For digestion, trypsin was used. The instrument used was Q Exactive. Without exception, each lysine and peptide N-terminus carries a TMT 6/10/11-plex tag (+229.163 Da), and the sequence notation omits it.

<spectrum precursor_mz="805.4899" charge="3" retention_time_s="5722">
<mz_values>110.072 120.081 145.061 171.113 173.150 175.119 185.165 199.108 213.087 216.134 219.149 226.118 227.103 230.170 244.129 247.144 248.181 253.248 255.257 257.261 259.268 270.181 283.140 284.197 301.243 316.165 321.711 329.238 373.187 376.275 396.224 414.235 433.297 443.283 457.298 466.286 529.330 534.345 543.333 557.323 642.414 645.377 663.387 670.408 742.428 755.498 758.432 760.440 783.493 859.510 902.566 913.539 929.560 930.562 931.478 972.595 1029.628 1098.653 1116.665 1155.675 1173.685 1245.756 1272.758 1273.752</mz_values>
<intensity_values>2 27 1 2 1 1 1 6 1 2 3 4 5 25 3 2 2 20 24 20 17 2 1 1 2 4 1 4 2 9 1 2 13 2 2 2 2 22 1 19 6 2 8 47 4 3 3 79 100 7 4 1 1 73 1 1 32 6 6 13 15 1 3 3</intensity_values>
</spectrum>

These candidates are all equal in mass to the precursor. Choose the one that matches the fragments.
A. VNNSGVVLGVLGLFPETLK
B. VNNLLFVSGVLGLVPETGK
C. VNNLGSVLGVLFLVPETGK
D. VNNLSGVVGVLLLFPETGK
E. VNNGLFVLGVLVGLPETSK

The answer is B. How many b and y ions does each candidate match? 5 for A, 18 for B, 13 for C, 11 for D and 5 for E.

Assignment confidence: high, 99%
What each peak is:
376.275: y1+
433.297: y2+
534.345: y3+
663.387: y4+
760.440: y5+
859.510: y6+
972.595: y7+
929.560: y16++
329.238: b1+
443.283: b2+
557.323: b3+
670.408: b4+
783.493: b5+
930.562: b6+
1029.628: b7+
1116.665: b8+
1173.685: b9+
1272.758: b10+
645.377: y4-H2O+
742.428: y5-H2O+
913.539: b6-NH3+
1098.653: b8-H2O+
1155.675: b9-H2O+
301.243: a1+
529.330: a3+
642.414: a4+
755.498: a5+
902.566: a6+
145.061: int SG
171.113: int LG
199.108: int PE-CO
219.149: int FV-CO
226.118: int VSG-H2O
227.103: int PE
244.129: int VSG
247.144: int FV
270.181: int GVL
284.197: int LGL
120.081: immonium F
230.170: cleaved tag
1273.752: b10+ M+1